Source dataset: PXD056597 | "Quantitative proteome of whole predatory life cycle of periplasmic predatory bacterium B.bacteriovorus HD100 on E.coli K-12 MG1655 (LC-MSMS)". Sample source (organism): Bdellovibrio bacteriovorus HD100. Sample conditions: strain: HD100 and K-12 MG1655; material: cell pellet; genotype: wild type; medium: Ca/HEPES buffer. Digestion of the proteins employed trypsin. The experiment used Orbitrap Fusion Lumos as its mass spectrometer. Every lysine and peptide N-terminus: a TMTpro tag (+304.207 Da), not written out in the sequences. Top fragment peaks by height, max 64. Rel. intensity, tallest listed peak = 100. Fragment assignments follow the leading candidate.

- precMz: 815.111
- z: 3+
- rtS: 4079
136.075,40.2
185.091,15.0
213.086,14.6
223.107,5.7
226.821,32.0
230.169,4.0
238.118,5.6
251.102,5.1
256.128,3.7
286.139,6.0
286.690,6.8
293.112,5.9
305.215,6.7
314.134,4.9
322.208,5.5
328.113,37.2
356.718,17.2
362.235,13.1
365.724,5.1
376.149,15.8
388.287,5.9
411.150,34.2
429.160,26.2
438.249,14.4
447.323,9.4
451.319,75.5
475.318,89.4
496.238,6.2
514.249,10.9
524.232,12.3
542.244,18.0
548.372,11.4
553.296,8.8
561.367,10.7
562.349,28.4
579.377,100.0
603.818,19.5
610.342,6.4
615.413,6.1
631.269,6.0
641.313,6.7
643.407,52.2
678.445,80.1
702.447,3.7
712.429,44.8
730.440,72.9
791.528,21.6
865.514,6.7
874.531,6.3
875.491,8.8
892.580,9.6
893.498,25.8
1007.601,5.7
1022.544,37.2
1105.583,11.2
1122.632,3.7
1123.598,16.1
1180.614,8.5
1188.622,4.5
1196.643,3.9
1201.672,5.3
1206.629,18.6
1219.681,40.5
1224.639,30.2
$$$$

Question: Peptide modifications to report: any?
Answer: None to report.

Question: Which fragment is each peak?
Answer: y1 +K = 451.319 | y2 +Q = 579.377 | y3 +V = 678.445 | y4 +L = 791.528 | y5 +T = 892.580 | y6 +D = 1007.601 | y7 +D = 1122.632 | y8 +P = 1219.681 | y8++ = 610.342 | b1 +G = 362.235 | b2 +L = 475.318 | b4 +PA = 643.407 | b5 +S = 730.440 | b6 +Y = 893.498 | b7 +E = 1022.544 | b8 +T = 1123.598 | b9 +T = 1224.639 | y2-H2O = 561.367 | y2-NH3 = 562.349 | y8-H2O = 1201.672 | b5-H2O = 712.429 | b6-H2O = 875.491 | b8-H2O = 1105.583 | b9-H2O = 1206.629 | a2 = 447.323 | a4 = 615.413 | a5 = 702.447 | a9 = 1196.643 | internal-PD-CO = 185.091 | internal-PD = 213.086 | internal-SY-CO = 223.107 | internal-PAS-H2O = 238.118 | internal-SY = 251.102 | internal-PAS = 256.128 | internal-YE = 293.112 | internal-TPD = 314.134 | internal-PDD = 328.113 | internal-TPDD = 429.160 | internal-PDDTL = 542.244 | internal-PDDTLV = 641.313 | Imm-Y = 136.075 | intact tag = 305.215

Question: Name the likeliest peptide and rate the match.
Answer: GLPASYETTPDDTLVQK
Conf.: confident